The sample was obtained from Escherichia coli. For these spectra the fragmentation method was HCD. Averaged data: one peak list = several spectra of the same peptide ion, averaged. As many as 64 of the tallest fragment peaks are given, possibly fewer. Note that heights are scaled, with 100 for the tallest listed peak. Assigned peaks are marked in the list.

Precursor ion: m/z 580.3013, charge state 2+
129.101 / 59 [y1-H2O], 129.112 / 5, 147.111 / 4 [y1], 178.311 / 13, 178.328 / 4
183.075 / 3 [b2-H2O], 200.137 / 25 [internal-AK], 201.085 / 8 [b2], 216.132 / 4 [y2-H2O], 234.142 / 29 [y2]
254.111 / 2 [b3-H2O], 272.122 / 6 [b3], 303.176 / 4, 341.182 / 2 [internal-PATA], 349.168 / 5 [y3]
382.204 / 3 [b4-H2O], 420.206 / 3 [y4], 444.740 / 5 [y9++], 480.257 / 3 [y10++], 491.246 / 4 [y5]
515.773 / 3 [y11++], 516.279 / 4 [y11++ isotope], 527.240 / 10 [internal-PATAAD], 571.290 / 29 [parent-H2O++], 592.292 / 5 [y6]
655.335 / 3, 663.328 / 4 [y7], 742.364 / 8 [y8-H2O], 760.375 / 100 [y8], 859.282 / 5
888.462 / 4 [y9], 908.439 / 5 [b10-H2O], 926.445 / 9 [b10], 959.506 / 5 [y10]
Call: EAAKPATAADSK [secure]
PTMs: none; Monoisotopic mass: 1158.5881 Da; Bonds covered: 11 of 11; Source protein: FKBP-type peptidyl-prolyl cis-trans isomerase FkpA (fkpA, P45523); Organism: Escherichia coli; Order taken from the database: none